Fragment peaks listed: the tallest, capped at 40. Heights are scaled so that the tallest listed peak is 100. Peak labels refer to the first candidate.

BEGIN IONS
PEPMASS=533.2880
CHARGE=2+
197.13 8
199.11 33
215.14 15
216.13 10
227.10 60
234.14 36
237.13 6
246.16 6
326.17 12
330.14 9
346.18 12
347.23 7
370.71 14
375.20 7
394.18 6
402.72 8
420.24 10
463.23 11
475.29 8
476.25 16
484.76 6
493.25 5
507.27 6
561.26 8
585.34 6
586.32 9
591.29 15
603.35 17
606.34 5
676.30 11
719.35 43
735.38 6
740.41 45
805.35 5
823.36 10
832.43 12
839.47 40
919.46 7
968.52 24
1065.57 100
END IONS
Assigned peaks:
| m/z | ion |
|---|---|
| 199.11 | a2 |
| 216.13 | y2-H2O |
| 227.10 | b2 |
| 234.14 | y2 |
| 237.13 | internal VH |
| 326.17 | b3 |
| 347.23 | y3 |
| 370.71 | y6++ |
| 394.18 | internal HQQ |
| 420.24 | y7++ |
| 463.23 | b4 |
| 475.29 | y4 |
| 476.25 | y8-NH3++ |
| 484.76 | y8++ |
| 493.25 | internal VHQQ |
| 507.27 | internal HQQI |
| 585.34 | y5-H2O |
| 586.32 | y5-NH3 |
| 591.29 | b5 |
| 603.35 | y5 |
| 719.35 | b6 |
| 740.41 | y6 |
| 832.43 | b7 |
| 839.47 | y7 |
| 919.46 | b8 |
| 968.52 | y8 |
| 1065.57 | precursor |
Rank 1: PEVHQQISK (prob. 99%)
Mods: none; Formula: C46H76N14O15; Calculated monoisotopic mass: 1064.5615 Da; Precursor mass error: -0.0 ppm; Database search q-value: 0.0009; Precursor neutral mass: 1064.561 Da; Order not shown by the fragments: none

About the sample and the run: organism=Saccharomyces cerevisiae. The sample: material: affinity pull-down eluate. Digestion protease: trypsin. Instrument used: Orbitrap Fusion Lumos. Multiply charged fragments may be listed at their singly charged m/z, since the data were charge-deconvoluted.